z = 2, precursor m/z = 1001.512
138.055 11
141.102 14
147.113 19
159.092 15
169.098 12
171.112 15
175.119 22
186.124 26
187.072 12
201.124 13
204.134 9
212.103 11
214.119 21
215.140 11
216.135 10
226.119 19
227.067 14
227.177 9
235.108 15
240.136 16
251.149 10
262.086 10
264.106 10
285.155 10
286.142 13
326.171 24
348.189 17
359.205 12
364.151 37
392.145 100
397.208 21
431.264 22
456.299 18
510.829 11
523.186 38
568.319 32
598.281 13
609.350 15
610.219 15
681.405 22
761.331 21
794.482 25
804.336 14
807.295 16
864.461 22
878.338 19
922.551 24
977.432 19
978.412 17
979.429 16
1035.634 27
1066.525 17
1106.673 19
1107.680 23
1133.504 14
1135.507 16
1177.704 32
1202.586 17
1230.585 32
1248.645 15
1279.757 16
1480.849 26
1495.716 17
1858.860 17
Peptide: (ac)-SDFMSNTAALQLLHNAVK (prob. 99%)
Formula: C87H140N24O28S
Backbone bonds with an ion: 12 of 17
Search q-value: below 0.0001
Precursor neutral mass: 2001.009 Da
Ion assignments: 147.113: y1, 431.264: y4, 568.319: y5, 681.405: y6, 794.482: y7, 922.551: y8, 1035.634: y9, 1106.673: y10, 1177.704: y11, 392.145: b3, 523.186: b4, 610.219: b5, 227.067: b2-H2O, 807.295: b7-H2O, 878.338: b8-H2O, 364.151: a3, 285.155: int(NAV), 1107.680: y10 13C

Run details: The sample was digested using trypsin. Acquired with HCD fragmentation.